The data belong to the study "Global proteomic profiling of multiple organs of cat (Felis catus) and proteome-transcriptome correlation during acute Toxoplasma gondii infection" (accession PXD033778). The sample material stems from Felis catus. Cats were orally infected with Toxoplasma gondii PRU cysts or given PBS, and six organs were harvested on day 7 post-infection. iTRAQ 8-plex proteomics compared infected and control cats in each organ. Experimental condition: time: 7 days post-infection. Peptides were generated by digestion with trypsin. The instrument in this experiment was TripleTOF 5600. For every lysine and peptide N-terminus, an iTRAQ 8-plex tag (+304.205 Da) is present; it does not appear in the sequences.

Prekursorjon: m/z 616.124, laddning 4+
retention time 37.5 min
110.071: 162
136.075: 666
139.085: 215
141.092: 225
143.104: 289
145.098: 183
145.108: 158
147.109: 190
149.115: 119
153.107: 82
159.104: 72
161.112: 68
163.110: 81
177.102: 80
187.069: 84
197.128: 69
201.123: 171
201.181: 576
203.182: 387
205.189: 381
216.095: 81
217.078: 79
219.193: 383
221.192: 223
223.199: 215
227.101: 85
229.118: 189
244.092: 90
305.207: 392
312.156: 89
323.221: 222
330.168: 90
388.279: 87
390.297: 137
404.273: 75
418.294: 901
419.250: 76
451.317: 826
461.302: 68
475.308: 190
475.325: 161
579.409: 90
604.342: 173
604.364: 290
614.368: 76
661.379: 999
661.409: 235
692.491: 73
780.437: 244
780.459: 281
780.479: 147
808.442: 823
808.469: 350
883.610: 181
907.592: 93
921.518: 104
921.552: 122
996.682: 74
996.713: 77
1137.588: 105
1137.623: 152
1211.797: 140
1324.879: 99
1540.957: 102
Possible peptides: {"IGEGFLTDLSQLKK": "99%"}
Chemical formula: C91[13C]21H189N26[15N]3O31
Backbone bonds with an ion: 11 of 13
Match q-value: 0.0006
Order taken from the database: T7-D8, S10-Q11
Peak assignments:
451.317 y1
883.610 y2
996.713 y3
1211.797 y5
1324.879 y6
1540.957 y8
418.294 b1
475.325 b2
604.364 b3
661.379 b4
808.442 b5
921.518 b6
1137.623 b8
390.297 a1
780.459 a5
244.092 internal GEG
312.156 internal LTD-H2O
330.168 internal LTD